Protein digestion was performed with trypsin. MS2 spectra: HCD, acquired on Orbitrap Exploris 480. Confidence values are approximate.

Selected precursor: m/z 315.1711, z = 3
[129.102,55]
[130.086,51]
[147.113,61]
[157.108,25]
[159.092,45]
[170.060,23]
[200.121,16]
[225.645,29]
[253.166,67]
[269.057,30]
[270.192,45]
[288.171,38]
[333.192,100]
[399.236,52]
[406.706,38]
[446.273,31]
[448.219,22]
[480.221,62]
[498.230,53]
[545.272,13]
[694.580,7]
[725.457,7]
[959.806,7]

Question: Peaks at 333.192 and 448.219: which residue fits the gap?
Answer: Difference 115.027, in line with aspartate (D) (residue mass 115.027).

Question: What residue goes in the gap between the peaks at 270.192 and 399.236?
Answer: The two peaks differ by 129.044; this matches glutamate (E), residue mass 129.043.

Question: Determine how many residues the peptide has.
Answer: Its length is 7 residues.

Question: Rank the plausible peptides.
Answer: LREPDWK (0.99)

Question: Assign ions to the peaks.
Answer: y1 = 147.113, y2 = 333.192, y3 = 448.219, y4 = 545.272, b2 = 270.192, b3 = 399.236, b3^2 = 200.121, y1-H2O = 129.102, y1-NH3 = 130.086, y6-H2O^2 = 406.706, b2-NH3 = 253.166, REPD internal = 498.230, imm. W = 159.092

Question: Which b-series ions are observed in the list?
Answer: b2 and b3.